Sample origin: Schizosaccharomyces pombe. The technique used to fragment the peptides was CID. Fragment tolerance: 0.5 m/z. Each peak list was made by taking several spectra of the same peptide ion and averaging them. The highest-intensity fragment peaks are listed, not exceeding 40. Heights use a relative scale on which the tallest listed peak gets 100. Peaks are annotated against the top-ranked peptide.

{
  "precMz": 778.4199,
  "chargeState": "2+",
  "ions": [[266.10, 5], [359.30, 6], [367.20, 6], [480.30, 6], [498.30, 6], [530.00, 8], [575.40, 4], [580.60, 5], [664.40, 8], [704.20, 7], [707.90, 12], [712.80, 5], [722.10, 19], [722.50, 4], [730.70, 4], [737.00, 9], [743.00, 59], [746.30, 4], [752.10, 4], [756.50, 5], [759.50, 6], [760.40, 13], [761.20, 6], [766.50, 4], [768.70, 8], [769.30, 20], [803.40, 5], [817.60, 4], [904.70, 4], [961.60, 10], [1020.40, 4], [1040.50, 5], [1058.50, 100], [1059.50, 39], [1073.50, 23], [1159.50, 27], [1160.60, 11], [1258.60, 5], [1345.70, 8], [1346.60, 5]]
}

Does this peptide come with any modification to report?
The answer is no.

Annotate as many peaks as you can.
359.30: y3; 575.40: y5; 704.20: y6; 803.40: y7; 961.60: y9; 1058.50: y10; 530.00: y10^2; 1159.50: y11; 580.60: y11^2; 1258.60: y12; 1345.70: y13; 722.10: y14^2; 498.30: b5; 1040.50: y10-18; 664.40: y13-18^2; 480.30: b5-18; 769.30: p-18^2; 1059.50: y10 13C; 1160.60: y11 13C; 1346.60: y13 13C

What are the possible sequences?
IPSVTPGTVETDALR
Certainty: 99%

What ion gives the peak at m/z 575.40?
m/z: 575.40 | Ion: y5 | Description: the last 5 residues (TDALR), charge 1+